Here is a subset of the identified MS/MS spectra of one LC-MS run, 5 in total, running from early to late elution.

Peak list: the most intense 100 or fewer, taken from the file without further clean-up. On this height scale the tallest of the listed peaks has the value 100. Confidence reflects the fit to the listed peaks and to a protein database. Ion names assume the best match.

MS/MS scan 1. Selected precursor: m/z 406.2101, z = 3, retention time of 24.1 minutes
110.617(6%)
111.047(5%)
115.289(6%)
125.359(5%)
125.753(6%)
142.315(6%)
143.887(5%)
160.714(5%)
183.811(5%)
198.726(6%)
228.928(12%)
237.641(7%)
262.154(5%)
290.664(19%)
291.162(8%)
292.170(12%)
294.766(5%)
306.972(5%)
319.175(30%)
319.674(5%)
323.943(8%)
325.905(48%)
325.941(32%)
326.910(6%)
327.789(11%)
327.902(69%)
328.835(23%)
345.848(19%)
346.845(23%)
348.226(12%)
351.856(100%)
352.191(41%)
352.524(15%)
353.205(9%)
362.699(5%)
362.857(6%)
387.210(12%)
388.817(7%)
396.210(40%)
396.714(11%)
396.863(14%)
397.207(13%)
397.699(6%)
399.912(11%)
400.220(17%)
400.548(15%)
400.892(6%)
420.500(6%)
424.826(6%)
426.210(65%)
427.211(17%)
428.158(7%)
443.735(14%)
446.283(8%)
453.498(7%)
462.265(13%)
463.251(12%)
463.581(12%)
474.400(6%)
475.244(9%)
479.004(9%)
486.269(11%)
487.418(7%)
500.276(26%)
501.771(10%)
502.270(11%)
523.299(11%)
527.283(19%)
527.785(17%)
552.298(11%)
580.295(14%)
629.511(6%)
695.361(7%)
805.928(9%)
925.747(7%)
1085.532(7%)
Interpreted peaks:
262.154 y(4)++
290.664 y(5)++
319.175 y(6)++
319.674 y(6)++ isotope
396.210 y(8)++
396.714 y(8)++ isotope
426.210 b(4)
427.211 b(4) isotope
475.244 y(10)++
523.299 y(4)
Candidates, best first:
  [-17.0265]-QRSAPGGGGKRY, probability 0.90

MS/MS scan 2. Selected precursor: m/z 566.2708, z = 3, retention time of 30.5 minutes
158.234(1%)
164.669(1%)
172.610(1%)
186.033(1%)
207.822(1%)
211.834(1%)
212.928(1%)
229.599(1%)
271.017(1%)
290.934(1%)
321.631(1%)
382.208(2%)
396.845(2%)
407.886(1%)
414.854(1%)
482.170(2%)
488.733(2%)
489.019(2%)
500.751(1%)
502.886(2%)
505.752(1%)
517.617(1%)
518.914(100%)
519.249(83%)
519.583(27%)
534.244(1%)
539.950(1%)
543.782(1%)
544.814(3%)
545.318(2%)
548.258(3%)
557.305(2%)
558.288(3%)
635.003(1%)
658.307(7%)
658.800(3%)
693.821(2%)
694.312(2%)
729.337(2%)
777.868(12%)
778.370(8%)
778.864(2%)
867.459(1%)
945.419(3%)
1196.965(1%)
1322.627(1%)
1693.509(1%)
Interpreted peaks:
382.208 b(5)
500.751 y(9)++
518.914 y(15)+++
519.249 y(15)+++ isotope
519.583 y(15)+++ 2nd isotope
658.307 y(12)++
693.821 y(13)++
729.337 y(14)++
777.868 y(15)++
778.370 y(15)++ isotope
Candidates, best first:
  AAPAAGEEPSKEEGEPK, probability 0.90

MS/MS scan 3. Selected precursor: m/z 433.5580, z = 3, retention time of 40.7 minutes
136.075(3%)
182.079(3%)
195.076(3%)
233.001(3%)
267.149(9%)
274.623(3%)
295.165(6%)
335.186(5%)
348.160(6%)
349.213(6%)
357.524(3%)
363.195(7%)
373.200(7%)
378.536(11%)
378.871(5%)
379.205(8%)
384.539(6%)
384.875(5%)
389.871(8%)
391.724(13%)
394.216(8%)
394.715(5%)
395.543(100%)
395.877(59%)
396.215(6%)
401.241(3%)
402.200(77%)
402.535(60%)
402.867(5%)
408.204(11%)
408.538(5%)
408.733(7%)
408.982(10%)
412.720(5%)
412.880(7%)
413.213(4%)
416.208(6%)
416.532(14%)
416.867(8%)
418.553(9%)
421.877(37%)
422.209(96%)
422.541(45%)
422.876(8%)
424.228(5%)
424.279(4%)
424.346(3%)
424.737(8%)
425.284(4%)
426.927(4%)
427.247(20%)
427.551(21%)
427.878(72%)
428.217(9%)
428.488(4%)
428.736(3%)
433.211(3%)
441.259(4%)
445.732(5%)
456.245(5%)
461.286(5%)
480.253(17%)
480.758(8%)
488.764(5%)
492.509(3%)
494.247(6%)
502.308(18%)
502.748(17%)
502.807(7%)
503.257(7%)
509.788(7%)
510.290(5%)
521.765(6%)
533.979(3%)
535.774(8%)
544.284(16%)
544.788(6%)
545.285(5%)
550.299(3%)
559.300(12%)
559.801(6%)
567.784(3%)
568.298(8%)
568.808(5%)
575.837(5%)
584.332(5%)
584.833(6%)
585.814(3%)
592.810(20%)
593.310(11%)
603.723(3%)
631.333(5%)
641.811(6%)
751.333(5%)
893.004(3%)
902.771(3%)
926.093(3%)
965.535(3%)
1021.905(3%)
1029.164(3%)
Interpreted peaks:
136.075 immonium Y
182.079 y(1)
195.076 b(2)-NH3
295.165 y(2)
394.216 y(6)++
394.715 y(6)++ isotope
395.543 y(10)+++
395.877 y(10)+++ isotope
396.215 y(10)+++ 2nd isotope
427.551 precursor-H2O+++
427.878 precursor-NH3+++
428.217 precursor-NH3+++ isotope
480.253 y(8)++
480.758 y(8)++ isotope
494.247 b(9)-NH3++
502.748 b(9)++
503.257 y(4)
535.774 y(9)-NH3++
544.284 y(9)++
544.788 y(9)++ isotope
545.285 y(9)++ 2nd isotope
550.299 b(10)-H2O++
559.300 b(10)++
559.801 b(10)++ isotope
592.810 y(10)++
593.310 y(10)++ isotope
Candidates, best first:
  NPQTARQAHLY, probability 0.99

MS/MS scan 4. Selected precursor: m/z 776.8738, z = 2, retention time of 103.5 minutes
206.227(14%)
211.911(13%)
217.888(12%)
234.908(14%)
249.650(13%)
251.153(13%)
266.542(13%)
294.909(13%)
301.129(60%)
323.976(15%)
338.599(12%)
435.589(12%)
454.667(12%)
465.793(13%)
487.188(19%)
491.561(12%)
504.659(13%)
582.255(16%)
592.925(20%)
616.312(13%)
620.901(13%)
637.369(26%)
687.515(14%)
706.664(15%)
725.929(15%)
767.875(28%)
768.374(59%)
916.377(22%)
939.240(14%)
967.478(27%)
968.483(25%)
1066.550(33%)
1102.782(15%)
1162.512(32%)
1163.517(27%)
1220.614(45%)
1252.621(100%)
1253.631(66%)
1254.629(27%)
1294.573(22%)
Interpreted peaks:
301.129 b(2)
487.188 b(4)
637.369 y(5)
767.875 precursor-H2O++
768.374 precursor-NH3++
916.377 b(8)
967.478 y(8)
968.483 y(8) isotope
1066.550 y(9)
1162.512 b(10)
1163.517 b(10) isotope
1252.621 y(11)
1253.631 y(11) isotope
1254.629 y(11) 2nd isotope
Candidates, best first:
  HYGEVTNDFVMLK, probability 0.90

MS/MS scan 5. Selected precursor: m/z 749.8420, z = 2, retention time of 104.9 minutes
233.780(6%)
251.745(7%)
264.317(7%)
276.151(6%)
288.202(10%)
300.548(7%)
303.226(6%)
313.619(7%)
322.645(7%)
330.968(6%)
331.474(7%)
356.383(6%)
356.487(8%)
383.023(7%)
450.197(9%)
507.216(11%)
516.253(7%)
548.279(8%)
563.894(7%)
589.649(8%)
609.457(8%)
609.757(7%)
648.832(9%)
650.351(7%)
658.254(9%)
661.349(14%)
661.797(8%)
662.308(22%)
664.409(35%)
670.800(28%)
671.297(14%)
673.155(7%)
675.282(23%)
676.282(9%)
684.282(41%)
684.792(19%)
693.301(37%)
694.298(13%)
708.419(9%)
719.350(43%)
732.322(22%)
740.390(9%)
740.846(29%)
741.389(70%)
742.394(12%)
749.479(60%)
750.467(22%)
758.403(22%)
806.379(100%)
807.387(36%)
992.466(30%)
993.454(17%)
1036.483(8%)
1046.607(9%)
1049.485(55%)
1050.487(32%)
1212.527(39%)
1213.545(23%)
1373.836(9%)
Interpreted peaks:
288.202 y(2)
450.197 b(4)
507.216 b(5)
548.279 y(4)
661.797 y(11)-H2O++
670.800 y(11)++
671.297 y(11)++ isotope
675.282 b(6)-H2O
676.282 b(6)-H2O isotope
684.282 b(12)++
693.301 b(6)
694.298 b(6) isotope
719.350 y(6)
740.846 precursor-H2O++
806.379 y(7)
807.387 y(7) isotope
992.466 y(8)
1049.485 y(9)
1050.487 y(9) isotope
1212.527 y(10)
Candidates, best first:
  ASQYGWSGNMERI, probability 0.99

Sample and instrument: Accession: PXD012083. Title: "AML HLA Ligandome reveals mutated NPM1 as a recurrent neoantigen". The sample was taken from Homo sapiens. Cell lysis, HLA class I capture with W6/32 or HLA-DR capture with L243 on Protein A Sepharose, acetic acid elution, MWCO filtration, C18 StageTip desalting; nanoLC-MS/MS on in-house C18 columns, Orbitrap Elite (patients) or Fusion Lumos (cell lines). There was no protease digestion in this experiment. Note that fragmentation was by CID.